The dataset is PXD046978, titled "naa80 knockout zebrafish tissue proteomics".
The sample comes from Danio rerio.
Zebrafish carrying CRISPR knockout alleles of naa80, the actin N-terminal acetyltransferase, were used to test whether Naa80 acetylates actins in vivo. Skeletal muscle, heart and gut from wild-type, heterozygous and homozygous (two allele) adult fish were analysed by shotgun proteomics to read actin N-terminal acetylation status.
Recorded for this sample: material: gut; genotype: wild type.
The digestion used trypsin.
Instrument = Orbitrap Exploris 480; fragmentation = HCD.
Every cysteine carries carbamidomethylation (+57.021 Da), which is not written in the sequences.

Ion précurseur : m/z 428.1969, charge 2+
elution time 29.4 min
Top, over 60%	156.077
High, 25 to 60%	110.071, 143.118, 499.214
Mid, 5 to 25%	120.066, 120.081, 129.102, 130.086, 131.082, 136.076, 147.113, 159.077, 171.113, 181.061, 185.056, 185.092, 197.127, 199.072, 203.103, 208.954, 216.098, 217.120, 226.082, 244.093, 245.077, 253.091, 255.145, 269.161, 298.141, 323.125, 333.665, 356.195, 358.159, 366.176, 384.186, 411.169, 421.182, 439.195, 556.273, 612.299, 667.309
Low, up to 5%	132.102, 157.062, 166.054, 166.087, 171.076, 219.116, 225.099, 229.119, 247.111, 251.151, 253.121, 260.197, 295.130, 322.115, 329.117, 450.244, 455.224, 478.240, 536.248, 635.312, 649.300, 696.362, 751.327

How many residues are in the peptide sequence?
The peptide has 7 residues.

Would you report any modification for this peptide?
No modifications to list.

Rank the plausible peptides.
  NELDEVH: 98%

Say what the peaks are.
immonium H at 110.071 | y1 at 156.077 | a2 at 216.098 | b2-18 at 226.082 | internal LD at 229.119 | b2 at 244.093 | internal DE at 245.077 | y2 at 255.145 | internal ELD at 358.159 | y3-18 at 366.176 | y3 at 384.186 | y4 at 499.214 | y5 at 612.299

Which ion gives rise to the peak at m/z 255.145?
The ion observed at m/z 255.145 is y2. It represents the last 2 residues (VH), charge 1+.

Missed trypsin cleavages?
None were missed.